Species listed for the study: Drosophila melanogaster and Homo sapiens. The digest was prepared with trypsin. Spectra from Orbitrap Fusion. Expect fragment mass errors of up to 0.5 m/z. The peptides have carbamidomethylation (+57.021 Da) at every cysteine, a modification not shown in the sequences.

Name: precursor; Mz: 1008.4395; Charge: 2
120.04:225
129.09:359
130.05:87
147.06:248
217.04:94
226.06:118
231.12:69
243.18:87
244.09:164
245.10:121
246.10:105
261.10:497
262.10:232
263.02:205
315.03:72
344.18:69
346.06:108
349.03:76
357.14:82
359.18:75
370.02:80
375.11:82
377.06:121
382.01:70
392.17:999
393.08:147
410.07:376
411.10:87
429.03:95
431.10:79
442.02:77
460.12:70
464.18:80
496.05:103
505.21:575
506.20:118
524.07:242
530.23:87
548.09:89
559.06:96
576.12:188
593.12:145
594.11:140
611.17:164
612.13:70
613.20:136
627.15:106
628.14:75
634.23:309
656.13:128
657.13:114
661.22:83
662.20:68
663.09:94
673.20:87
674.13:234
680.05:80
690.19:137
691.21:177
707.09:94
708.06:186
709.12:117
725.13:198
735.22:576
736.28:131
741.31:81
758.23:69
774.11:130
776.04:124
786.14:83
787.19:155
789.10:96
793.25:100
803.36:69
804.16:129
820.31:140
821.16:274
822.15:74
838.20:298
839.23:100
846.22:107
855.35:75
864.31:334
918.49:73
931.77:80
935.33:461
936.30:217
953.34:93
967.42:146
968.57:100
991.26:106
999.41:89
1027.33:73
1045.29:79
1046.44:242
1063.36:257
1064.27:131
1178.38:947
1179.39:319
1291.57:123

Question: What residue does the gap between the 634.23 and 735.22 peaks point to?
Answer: It works out to 100.99, which fits threonine (T) (residue mass 101.05).

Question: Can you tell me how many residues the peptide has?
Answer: The peptide has 17 residues.

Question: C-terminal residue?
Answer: K = lysine.

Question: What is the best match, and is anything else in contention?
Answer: FDM[+15.9949]NSNIDQAETEIMNK - high

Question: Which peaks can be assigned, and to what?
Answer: 129.09 is y1-H2O, 147.06 is y1, 261.10 is y2, 263.02 is b2, 375.11 is y3-NH3, 382.01 is a3, 392.17 is y3, 393.08 is y3 isotope, 410.07 is b3, 411.10 is b3 isotope, 496.05 is a4, 505.21 is y4, 506.20 is y4 isotope, 524.07 is b4, 593.12 is b5-H2O, 611.17 is b5, 612.13 is b5 isotope, 634.23 is y5, 707.09 is b6-H2O, 708.06 is b6-NH3, 725.13 is b6, 735.22 is y6, 736.28 is y6 isotope, 820.31 is b7-H2O, 821.16 is b7-NH3, 822.15 is b7-NH3 isotope, 838.20 is b7, 839.23 is b7 isotope, 864.31 is y7, 935.33 is y8, 936.30 is y8 isotope, 953.34 is b8, 999.41 is prec-H2O^2+, 1045.29 is y9-H2O, 1063.36 is y9 or b9-H2O, 1178.38 is y10, 1179.39 is y10 isotope, 1291.57 is y11

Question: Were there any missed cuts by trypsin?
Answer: No, none.

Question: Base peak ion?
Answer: m/z 392.17 represents y3, namely the last 3 residues (MNK), charge 1+.